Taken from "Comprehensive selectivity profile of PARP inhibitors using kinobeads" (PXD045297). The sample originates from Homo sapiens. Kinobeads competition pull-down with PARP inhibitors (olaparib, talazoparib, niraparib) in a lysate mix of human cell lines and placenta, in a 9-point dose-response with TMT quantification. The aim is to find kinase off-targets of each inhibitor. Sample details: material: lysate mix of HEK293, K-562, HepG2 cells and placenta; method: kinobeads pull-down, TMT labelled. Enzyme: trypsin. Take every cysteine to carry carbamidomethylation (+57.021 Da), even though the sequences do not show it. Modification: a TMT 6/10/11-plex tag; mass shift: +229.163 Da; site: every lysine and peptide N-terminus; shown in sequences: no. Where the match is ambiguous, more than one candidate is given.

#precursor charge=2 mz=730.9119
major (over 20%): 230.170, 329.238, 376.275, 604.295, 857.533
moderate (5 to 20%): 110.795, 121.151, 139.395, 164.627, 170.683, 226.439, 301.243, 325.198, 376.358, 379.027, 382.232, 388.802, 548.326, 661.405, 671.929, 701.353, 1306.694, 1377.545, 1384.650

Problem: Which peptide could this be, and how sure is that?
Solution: VCDPVLGDK (0.99)

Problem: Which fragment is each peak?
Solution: 376.28 is y1+, 548.33 is y3+, 661.41 is y4+, 857.53 is y6+, 329.24 is b1+, 604.30 is b3+, 701.35 is b4+, 301.24 is a1+, 230.17 is intact tag

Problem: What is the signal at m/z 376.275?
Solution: m/z 376.275 is due to y1+, that is, the last residue (K), charge 1+.